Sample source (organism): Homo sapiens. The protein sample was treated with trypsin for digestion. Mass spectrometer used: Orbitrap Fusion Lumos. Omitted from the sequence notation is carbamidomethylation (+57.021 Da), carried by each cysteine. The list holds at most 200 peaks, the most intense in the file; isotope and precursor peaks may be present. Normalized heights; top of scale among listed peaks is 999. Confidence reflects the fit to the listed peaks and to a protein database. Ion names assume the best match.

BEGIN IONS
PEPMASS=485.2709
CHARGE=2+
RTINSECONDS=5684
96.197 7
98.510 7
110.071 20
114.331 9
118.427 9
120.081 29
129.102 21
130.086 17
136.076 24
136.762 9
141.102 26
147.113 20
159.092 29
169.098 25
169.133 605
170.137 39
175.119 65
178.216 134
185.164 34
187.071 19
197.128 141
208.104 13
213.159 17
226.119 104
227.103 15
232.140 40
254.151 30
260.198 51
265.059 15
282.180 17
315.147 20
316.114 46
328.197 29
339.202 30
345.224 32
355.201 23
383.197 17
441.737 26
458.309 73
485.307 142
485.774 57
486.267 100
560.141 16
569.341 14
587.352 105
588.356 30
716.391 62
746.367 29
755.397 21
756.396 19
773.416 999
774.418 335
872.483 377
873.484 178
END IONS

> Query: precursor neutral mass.
A neutral mass of 968.527 Da follows from (m/z − 1.00728) × 2.

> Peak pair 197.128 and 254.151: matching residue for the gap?
The match is glycine (G): gap 57.023, residue mass 57.021.

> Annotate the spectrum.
{"175.119": "y1 +R", "232.140": "y2 +G", "345.224": "y3 +L", "458.309": "y4 +L", "587.352": "y5 +E", "716.391": "y6 +E", "773.416": "y7 +G", "872.483": "y8 +V", "197.128": "b2 +PV", "254.151": "b3 +G", "383.197": "b4 +E", "328.197": "y3-NH3", "569.341": "y5-H2O", "755.397": "y7-H2O", "169.133": "a2", "187.071": "internal GE", "316.114": "internal GEE", "170.137": "a2 13C", "588.356": "y5 13C", "756.396": "y7-H2O 13C", "774.418": "y7 13C", "873.484": "y8 13C"}

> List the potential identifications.
#1 PVGEELLGR	secure, 99%